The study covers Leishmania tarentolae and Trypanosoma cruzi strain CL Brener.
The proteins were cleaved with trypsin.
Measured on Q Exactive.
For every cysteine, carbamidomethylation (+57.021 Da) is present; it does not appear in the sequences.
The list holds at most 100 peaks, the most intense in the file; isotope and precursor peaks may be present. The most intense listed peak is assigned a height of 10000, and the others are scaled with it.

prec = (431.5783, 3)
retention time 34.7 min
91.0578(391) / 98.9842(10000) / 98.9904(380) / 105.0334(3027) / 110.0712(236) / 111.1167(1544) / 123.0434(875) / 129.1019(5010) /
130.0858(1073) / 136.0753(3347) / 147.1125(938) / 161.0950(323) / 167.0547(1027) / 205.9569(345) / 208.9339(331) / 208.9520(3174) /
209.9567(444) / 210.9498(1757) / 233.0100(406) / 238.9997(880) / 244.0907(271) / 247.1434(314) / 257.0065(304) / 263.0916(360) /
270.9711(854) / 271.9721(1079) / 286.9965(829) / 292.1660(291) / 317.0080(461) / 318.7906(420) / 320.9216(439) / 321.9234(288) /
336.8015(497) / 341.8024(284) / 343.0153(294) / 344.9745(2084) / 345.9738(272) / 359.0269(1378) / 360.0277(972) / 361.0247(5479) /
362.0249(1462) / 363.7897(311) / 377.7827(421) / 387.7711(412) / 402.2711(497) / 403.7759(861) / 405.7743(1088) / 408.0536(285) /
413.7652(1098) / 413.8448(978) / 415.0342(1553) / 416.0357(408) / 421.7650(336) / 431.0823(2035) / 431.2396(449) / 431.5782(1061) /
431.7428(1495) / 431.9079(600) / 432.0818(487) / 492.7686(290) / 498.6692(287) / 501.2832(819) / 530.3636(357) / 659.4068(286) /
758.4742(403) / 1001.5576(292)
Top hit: YKNEVEKAALK
ID confidence: 90%
Modified residues: none; Chemical formula: C58H97N15O18; Precursor mass error: -0.4 ppm; Backbone bonds with an ion: 6 of 10; Stretches of unproven order: Y1-K2, N3-E4, A8-L10
Fragment annotation: 147.1125 is y1, 402.2711 is y4, 530.3636 is y5, 659.4068 is y6, 758.4742 is y7, 1001.5576 is y9, 501.2832 is y9^2+, 292.1660 is b2, 129.1019 is y1-18, 130.0858 is y1-17, 492.7686 is y9-17^2+, 431.5782 is parent^3+, 136.0753 is imm Y